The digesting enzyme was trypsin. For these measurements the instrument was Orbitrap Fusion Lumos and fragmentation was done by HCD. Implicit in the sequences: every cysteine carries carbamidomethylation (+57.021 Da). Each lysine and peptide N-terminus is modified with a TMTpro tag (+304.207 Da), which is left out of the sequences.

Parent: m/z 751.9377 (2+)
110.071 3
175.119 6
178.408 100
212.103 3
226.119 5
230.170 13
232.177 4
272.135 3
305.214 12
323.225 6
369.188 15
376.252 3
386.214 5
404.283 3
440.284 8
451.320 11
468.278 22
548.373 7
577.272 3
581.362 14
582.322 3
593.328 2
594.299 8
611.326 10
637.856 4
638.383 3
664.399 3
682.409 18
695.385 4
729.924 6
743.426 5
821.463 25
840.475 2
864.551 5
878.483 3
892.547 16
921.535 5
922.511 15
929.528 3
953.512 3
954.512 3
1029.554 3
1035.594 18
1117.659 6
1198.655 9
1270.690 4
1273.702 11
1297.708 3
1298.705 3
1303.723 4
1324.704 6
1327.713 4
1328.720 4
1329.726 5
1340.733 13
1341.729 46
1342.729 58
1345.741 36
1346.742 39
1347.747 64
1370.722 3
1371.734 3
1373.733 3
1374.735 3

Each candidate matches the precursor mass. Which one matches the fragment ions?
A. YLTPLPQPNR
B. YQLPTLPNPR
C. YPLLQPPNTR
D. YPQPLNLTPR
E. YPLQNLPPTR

Answer: A
Matched b and y fragment ions: 11 for A, 5 for B, 3 for C, 3 for D and 3 for E.

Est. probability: 99%
Peak annotations:
175.12 y1
386.21 y3
611.33 y5
821.46 y7
922.51 y8
1035.59 y9
468.28 b1
581.36 b2
682.41 b3
892.55 b5
1117.66 b7
272.14 y2-NH3
369.19 y3-NH3
594.30 y5-NH3
664.40 b3-H2O
440.28 a1
864.55 a5
743.43 p-NH3++
305.21 whole tag